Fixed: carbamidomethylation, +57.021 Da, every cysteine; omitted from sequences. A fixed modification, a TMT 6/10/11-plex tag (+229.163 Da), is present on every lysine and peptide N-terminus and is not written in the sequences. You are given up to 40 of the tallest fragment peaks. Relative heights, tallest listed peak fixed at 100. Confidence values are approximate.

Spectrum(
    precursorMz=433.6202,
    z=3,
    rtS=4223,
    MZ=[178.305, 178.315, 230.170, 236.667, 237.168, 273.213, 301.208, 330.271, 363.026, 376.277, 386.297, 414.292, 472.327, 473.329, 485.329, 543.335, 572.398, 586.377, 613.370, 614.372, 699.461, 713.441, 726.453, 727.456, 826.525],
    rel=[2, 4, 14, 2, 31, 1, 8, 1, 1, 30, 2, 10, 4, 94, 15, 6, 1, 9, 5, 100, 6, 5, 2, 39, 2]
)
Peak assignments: 376.277: y1 | 473.329: y2 | 237.168: y2++ | 572.398: y3 | 301.208: b1 | 414.292: b2 | 485.329: b3 | 614.372: b4 | 727.456: b5 | 826.525: b6 | 273.213: a1 | 386.297: a2 | 586.377: a4 | 699.461: a5 | 230.170: cleaved tag
Proposed peptide: AIAELVPK
Certainty: 0.99
Molecular formula: C55[13C]8H109N11[15N]2O15 | Theoretical neutral mass: 1297.8375 Da | Precursor mass error: +1.0 ppm | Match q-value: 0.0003 | Measured neutral mass: 1297.839 Da

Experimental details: organism=Arabidopsis thaliana. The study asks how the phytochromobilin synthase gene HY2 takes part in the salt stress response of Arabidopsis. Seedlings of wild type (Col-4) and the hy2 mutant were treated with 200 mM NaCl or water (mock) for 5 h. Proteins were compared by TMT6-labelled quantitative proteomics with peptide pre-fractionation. Experimental condition: strain: Col-4; material: seedlings; genotype: wild type; medium: half-strength Murashige and Skoog, 1% sucrose, agar; fraction: 5. The digestion used trypsin. MS2 spectra: HCD, acquired on Orbitrap Fusion Lumos.